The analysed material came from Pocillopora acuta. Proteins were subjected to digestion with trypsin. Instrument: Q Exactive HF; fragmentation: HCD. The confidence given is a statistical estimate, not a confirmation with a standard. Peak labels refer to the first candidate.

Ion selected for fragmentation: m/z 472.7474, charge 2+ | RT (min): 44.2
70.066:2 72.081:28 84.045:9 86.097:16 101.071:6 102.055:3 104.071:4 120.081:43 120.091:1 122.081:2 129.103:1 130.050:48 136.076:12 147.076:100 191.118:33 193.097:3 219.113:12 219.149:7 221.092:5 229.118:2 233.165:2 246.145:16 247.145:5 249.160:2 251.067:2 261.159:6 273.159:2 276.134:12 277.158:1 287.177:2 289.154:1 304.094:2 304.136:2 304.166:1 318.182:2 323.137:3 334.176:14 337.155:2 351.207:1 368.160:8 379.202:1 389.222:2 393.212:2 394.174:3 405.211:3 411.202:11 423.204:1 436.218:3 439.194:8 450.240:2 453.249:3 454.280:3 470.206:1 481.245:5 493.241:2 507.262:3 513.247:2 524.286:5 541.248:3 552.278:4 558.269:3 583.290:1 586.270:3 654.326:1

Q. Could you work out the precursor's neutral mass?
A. The neutral mass is 943.480 Da, from (m/z − 1.00728) × 2.

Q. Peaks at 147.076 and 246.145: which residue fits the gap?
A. The observed gap, 99.069, agrees with the residue mass of valine (V), 99.068.

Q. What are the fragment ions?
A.
Imm-V: 72.081
Imm-Q-NH3: 84.045
Imm-L/I: 86.097
Imm-Q: 101.071
Imm-F: 120.081
y1-NH3: 130.050
Imm-Y: 136.076
y1: 147.076
a2: 191.118
internal GY-CO: 193.097
b2: 219.113
internal FV-CO: 219.149
internal GY: 221.092
y2-NH3: 229.118
internal IF-CO: 233.165
y2: 246.145
internal FV: 247.145
internal IF: 261.159
b3: 276.134
internal GYI: 334.176
internal FGY: 368.160
y3: 393.212
a4: 411.202
b4: 439.194
internal FGYI: 481.245
a5: 524.286
b5: 552.278

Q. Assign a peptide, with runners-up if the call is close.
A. AFGYIFVQ [98%]

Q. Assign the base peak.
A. m/z 147.076 is assigned as y1, that is, the last residue (Q), charge 1+.

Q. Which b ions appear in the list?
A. b2, b3, b4 and b5.

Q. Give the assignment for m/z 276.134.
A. That's b3 at m/z 276.134, in other words the first 3 residues (AFG), charge 1+.